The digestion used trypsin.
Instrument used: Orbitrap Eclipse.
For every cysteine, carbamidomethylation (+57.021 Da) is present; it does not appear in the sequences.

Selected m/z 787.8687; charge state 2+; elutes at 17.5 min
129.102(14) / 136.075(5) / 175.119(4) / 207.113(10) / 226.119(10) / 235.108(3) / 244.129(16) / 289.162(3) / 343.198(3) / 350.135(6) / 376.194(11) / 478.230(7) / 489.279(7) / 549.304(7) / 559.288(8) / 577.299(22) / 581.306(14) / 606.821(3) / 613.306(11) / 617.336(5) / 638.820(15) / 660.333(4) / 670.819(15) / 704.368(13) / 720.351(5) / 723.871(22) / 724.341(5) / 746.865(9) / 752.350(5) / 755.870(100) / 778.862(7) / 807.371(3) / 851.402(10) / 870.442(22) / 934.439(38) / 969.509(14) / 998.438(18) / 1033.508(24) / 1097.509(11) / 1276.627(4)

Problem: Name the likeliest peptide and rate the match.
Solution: AYDKVM[+15.9949]M[+15.9949]SQLSNR
Certainty: 0.99

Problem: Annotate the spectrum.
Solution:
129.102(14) [n/a] / 136.075(5) [imm(Y)] / 175.119(4) [y(1)] / 207.113(10) [a(2)] / 226.119(10) [n/a] / 235.108(3) [b(2)] / 244.129(16) [n/a] / 289.162(3) [y(2)] / 343.198(3) [int DKV] / 350.135(6) [b(3)] / 376.194(11) [y(3)] / 478.230(7) [b(4)] / 489.279(7) [y(4)] / 549.304(7) [a(5)] / 559.288(8) [b(5)-H2O] / 577.299(22) [b(5)] / 581.306(14) [y(10)-CH4SO++] / 606.821(3) [n/a] / 613.306(11) [y(10)++] / 617.336(5) [y(5)] / 638.820(15) [y(11)-CH4SO++] / 660.333(4) [b(6)-CH4SO] / 670.819(15) [y(11)++] / 704.368(13) [y(6)] / 720.351(5) [y(12)-CH4SO++] / 723.871(22) [n/a] / 724.341(5) [n/a] / 746.865(9) [n/a] / 752.350(5) [y(12)++] / 755.870(100) [parent-CH4SO++] / 778.862(7) [parent-H2O++] / 807.371(3) [b(7)-CH4SO] / 851.402(10) [y(7)] / 870.442(22) [n/a] / 934.439(38) [y(8)-CH4SO] / 969.509(14) [n/a] / 998.438(18) [y(8)] / 1033.508(24) [y(9)-CH4SO] / 1097.509(11) [y(9)] / 1276.627(4) [y(11)-CH4SO]

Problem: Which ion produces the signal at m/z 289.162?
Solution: m/z 289.162 is due to y(2), that is, the last 2 residues (NR), charge 1+.